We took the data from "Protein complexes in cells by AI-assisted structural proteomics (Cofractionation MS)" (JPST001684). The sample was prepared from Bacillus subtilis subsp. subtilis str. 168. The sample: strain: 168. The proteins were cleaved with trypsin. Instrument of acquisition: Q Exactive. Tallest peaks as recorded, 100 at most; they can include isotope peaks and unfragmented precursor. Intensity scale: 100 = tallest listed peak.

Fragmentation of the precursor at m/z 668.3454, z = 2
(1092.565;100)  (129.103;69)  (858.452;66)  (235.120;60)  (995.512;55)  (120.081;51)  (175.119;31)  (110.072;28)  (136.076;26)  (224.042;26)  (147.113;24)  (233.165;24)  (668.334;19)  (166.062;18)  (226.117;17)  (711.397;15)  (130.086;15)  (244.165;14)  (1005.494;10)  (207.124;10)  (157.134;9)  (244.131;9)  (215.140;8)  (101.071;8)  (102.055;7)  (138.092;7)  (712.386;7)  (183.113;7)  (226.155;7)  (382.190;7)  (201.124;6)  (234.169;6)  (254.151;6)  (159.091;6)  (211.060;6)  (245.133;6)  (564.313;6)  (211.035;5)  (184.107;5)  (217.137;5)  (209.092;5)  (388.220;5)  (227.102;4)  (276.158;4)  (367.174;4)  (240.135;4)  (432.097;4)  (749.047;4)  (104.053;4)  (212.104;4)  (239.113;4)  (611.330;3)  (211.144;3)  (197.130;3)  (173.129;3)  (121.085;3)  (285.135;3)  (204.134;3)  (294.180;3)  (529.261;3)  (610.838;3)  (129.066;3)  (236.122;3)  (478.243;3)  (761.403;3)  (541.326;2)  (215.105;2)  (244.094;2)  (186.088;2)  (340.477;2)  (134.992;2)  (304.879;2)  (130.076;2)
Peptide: DKPHFFFLER
Assignment confidence: confident
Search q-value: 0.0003
Source protein: Uncharacterized oxidoreductase YrbE (yrbE, O05389)
Residues: 273-282
Neutral mass: 1334.676 Da
Stretches of unproven order: F7-E9
Labelled peaks: 102.055 (immonium E), 110.072 (immonium H), 120.081 (immonium F), 121.085 (immonium F M+1), 175.119 (y1), 207.124 (int. PH-CO), 226.117 (b2-H2O), 226.155 (int. KP), 227.102 (b2-NH3), 235.120 (int. PH), 236.122 (int. PH M+1), 244.131 (b2), 285.135 (int. HF), 382.190 (int. PHF), 478.243 (b4), 529.261 (int. PHFF), 564.313 (y4), 610.838 (y9^2+), 858.452 (y6), 995.512 (y7), 1092.565 (y8)